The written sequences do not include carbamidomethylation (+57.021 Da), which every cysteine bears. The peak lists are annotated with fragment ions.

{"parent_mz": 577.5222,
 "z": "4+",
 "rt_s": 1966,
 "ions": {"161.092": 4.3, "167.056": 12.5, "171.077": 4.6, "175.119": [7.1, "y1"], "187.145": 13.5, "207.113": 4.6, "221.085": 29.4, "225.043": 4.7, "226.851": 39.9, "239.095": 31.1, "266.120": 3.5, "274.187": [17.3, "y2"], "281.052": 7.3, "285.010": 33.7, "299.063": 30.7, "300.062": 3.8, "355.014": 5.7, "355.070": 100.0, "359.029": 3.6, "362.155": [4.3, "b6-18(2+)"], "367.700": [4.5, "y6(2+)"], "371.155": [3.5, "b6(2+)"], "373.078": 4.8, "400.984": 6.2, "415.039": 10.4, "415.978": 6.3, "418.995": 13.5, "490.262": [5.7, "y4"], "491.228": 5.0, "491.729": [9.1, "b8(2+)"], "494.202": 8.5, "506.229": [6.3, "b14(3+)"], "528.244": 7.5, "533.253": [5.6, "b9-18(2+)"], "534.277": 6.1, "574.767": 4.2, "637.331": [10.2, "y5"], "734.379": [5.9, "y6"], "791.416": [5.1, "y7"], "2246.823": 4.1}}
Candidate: CERHASLQTTSTGSGPFTDVR
Confidence in the match: very likely, 90%
Formula: C94H151N31O35S | Precursor error: -4.9 ppm | Cleavages seen: 8 of 20

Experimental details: Sample species: Equus caballus. Conditions of this sample: health: non-pregnant; time: day 14 post-ovulation. Enzyme used for proteolysis: trypsin. The fragments were produced by HCD.